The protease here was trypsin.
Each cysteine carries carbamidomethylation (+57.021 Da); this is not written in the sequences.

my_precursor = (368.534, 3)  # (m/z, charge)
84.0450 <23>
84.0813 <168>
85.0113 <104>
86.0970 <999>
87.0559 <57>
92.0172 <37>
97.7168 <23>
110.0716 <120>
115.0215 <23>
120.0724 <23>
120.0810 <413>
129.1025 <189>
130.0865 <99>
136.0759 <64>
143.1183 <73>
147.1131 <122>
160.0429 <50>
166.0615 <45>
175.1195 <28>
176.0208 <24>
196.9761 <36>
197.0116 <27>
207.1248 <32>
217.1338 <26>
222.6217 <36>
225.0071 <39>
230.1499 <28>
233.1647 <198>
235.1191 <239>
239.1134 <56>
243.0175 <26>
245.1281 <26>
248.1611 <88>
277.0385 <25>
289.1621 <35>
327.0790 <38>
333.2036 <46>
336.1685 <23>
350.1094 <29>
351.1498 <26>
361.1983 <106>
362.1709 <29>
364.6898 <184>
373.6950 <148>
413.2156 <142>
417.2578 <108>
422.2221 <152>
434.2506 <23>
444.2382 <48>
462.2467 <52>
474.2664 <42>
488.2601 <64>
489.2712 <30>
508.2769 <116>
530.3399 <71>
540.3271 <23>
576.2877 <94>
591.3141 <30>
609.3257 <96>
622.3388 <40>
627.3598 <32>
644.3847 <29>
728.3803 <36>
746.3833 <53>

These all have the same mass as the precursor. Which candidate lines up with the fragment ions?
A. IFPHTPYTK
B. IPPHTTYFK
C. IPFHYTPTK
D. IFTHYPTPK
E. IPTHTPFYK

Result: A, IFPHTPYTK.

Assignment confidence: 99%
Fragment annotation:
imm K-NH3: 84.08
imm L/I: 86.10
imm H: 110.07
imm F: 120.08
y_1-H2O: 129.10
y_1-NH3: 130.09
imm Y: 136.08
y_1: 147.11
int(PH-CO): 207.12
int(FP-CO): 217.13
y_2-H2O: 230.15
a_2: 233.16
int(PH): 235.12
int(HT): 239.11
int(FP): 245.13
y_2: 248.16
int(PHT): 336.17
int(TPY): 362.17
y_6-H2O++: 364.69
y_6++: 373.70
y_7-H2O++: 413.22
y_7++: 422.22
y_4: 508.28
y_5-H2O: 591.31
y_5: 609.33
y_6-H2O: 728.38
y_6: 746.38